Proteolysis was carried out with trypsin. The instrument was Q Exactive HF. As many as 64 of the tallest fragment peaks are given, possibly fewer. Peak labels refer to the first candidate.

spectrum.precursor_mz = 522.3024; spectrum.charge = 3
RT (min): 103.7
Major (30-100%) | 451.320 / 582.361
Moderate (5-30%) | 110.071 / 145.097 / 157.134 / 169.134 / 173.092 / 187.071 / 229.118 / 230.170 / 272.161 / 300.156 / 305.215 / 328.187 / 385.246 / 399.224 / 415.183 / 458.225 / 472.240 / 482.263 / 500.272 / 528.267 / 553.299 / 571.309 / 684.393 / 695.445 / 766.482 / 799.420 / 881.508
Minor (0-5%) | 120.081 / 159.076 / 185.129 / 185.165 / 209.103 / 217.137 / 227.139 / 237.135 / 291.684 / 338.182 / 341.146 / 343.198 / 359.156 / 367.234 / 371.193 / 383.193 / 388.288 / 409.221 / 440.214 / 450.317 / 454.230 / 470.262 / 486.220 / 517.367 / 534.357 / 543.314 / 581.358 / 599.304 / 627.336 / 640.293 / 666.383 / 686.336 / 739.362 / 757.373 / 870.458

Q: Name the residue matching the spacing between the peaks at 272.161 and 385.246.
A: The match is leucine or isoleucine (L/I): gap 113.085, residue mass 113.084.

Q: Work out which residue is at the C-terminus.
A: Lysine, K.

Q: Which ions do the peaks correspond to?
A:
451.320  y1 +K[TMTpro]
582.361  y2 +M
291.684  y2++
695.445  y3 +L
766.482  y4 +A
881.508  y5 +D
173.092  b2 +TA
272.161  b3 +V
385.246  b4 +L
500.272  b5 +D
571.309  b6 +A
684.393  b7 +I
799.420  b8 +D
870.458  b9 +A
367.234  b4-H2O
482.263  b5-H2O
553.299  b6-H2O
666.383  b7-H2O
145.097  a2
543.314  a6
157.134  internal AI-CO
159.076  internal DA-CO
185.129  internal AI
187.071  internal DA
229.118  internal LD
300.156  internal LDA
328.187  internal VLD
371.193  internal AIDA
399.224  internal AVLD
415.183  internal DAID
305.215  intact tag

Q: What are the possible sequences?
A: TAVLDAIDALMK[TMTpro]
ID confidence: 99%

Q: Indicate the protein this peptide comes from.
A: Ran GTPase-activating protein 1 (Rangap1, A0A0G2K5R3), residues 535 to 546.

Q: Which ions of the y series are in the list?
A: y1, y2, y3, y4 and y5.

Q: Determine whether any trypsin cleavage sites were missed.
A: Missed sites: 0.